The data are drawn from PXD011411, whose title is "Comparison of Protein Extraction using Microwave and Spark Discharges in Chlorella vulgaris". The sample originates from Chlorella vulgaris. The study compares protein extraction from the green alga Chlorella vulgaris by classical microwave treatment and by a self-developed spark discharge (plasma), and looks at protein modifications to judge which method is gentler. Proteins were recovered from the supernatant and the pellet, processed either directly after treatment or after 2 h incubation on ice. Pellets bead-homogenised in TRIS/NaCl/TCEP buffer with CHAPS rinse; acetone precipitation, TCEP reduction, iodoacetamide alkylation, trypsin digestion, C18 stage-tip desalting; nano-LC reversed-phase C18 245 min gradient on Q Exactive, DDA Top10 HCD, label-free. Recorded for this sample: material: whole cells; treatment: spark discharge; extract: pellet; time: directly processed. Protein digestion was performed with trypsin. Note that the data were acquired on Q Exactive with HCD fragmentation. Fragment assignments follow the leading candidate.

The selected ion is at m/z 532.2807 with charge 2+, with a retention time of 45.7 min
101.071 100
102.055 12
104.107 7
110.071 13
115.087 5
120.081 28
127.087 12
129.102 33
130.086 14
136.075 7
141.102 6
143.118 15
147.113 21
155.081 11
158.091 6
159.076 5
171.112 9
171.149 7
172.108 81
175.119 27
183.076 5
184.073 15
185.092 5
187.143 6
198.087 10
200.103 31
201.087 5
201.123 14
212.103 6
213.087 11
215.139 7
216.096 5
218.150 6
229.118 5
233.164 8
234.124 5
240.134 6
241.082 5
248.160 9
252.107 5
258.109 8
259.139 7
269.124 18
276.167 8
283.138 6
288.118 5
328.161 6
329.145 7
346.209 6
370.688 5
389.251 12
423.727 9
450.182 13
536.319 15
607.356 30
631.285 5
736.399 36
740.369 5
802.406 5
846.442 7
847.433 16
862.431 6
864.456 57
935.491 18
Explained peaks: 175.119 is y(1), 276.167 is y(2), 389.251 is y(3), 536.319 is y(4), 607.356 is y(5), 736.399 is y(6), 864.456 is y(7), 935.491 is y(8), 200.103 is b(2), 328.161 is b(3), 158.091 is y(1)-17, 259.139 is y(2)-17, 846.442 is y(7)-18, 847.433 is y(7)-17, 423.727 is y(7)-18^2, 101.071 is a(1), 172.108 is a(2), 183.076 is int EA-18, 187.143 is int LT-28, 201.087 is int EA, 215.139 is int LT, 258.109 is int QE, 329.145 is int AQE, 102.055 is imm E, 120.081 is imm F
Best hit: (cam)-AAQEAFLTR
Confidence in the match: fairly high
Modified residues: carbamidomethylation on the N-terminus; Molecular formula: C46H74N14O15; Precursor error: +1.0 ppm; Bonds covered: 8 of 8; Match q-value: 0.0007; Taxon: Chlorella vulgaris